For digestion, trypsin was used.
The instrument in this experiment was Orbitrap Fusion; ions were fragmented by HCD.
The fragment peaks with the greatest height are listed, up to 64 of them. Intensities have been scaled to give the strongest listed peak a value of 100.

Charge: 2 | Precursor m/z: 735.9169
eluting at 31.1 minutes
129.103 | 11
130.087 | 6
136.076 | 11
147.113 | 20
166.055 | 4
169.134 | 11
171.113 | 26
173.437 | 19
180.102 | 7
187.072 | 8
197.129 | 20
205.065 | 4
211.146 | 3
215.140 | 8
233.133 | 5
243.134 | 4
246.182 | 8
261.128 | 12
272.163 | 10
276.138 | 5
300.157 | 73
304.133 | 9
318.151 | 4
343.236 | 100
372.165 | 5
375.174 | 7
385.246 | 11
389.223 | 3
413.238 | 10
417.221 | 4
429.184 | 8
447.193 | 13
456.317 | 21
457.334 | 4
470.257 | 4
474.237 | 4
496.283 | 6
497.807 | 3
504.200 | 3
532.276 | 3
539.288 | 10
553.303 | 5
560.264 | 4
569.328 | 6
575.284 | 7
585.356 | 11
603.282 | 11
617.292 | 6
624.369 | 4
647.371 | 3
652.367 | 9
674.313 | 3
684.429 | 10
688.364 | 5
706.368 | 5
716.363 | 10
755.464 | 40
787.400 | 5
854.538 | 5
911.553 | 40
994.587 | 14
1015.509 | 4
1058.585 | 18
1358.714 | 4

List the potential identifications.
IGEIM(+15.99)GVAVEIPVK (confident, 99%)

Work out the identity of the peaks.
| m/z | ion |
|---|---|
| 343.236 | y3 |
| 300.157 | b3 |
| 755.464 | y7 |
| 911.553 | y9 |
| 171.113 | b2 |
| 456.317 | y4 |
| 197.129 | internal-PV |
| 147.113 | y1 |
| 1058.585 | y10 |
| 994.587 | y10-CH4SO |
| 447.193 | internal-GEIM(+15.99) |
| 261.128 | internal-IM(+15.99) |
| 585.356 | y5 |
| 129.103 | y1-H2O |
| 385.246 | a4 |
| 169.134 | internal-PV-CO |
| 413.238 | b4 |
| 272.163 | a3 |
| 684.429 | y6 |
| 716.363 | b7 |
| 652.367 | b7-CH4SO |
| 304.133 | internal-M(+15.99)GV |
| 215.140 | internal-EI-CO |
| 246.182 | y2 |
| 187.072 | internal-GE |
| 617.292 | b6 |
| 130.087 | y1-NH3 |
| 854.538 | y8 |
| 688.364 | a7 |
| 787.400 | b8 |
| 233.133 | internal-IM(+15.99)-CO |
| 1015.509 | b10 |
| 560.264 | b5 |
| 205.065 | internal-M(+15.99)G |
| 243.134 | internal-EI |
| 211.146 | internal-IP |
| 532.276 | a5 |

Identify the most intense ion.
Peak at m/z 343.236, assigned y3: the last 3 residues (PVK), charge 1+.

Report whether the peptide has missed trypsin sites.
None.

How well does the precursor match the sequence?
The deviation from the calculated m/z of 735.9155 is +2.0 ppm.

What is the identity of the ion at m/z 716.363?
Ion b7 is the peak at m/z 716.363: the first 7 residues (IGEIMGV), charge 1+.